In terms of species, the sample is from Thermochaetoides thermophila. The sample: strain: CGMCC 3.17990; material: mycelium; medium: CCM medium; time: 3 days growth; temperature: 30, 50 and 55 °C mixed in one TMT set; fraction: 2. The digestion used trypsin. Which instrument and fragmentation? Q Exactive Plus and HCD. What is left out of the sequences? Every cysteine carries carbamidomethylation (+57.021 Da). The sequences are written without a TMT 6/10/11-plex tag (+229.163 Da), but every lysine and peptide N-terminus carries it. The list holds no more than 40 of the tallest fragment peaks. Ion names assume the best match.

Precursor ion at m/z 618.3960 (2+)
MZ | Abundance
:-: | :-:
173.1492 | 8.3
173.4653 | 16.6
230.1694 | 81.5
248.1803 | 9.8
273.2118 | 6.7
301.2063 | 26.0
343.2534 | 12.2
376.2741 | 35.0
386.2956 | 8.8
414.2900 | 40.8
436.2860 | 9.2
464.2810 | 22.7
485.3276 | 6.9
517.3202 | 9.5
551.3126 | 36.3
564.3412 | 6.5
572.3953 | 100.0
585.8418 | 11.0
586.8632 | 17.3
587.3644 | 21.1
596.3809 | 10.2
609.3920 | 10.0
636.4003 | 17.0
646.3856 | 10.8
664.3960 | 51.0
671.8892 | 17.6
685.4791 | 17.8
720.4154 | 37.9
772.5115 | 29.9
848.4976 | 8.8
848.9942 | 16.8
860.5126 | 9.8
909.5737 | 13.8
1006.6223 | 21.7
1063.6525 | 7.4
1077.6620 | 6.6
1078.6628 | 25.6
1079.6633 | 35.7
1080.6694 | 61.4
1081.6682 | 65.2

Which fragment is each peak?
230.1694 tag ion, 376.2741 y1, 436.2860 a2, 464.2810 b2, 551.3126 b3, 572.3953 y3, 609.3920 precursor-18(2+), 636.4003 a4, 646.3856 b4-18, 664.3960 b4, 685.4791 y4, 772.5115 y5, 860.5126 b6, 909.5737 y6

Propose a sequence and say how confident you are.
PHSLPVK
Posterior probability: 98%
Could also be: n/a